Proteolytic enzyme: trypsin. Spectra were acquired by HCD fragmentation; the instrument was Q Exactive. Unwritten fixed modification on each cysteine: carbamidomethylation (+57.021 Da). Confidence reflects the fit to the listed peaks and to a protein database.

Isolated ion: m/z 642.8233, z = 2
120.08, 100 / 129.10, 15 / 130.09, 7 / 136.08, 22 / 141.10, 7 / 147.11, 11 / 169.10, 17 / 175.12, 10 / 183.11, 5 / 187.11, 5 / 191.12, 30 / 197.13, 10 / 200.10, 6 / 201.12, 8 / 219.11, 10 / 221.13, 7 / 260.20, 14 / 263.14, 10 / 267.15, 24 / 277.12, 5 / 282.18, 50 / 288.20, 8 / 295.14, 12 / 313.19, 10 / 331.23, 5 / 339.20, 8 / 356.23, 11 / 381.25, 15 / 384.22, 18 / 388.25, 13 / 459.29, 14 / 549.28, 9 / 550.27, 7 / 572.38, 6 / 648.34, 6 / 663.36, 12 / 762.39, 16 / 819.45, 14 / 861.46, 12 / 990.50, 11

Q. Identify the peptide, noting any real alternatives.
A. FFEVNVMSGVR
Certainty: very high, 99%

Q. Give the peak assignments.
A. 175.12: y1; 549.28: y5; 648.34: y6; 762.39: y7; 861.46: y8; 990.50: y9; 295.14: b2; 267.15: a2; 313.19: int. VNV; 120.08: immonium F

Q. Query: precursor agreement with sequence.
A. Error -0.9 ppm vs. calculated m/z 642.8239.

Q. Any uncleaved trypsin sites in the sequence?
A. Missed cleavages: none.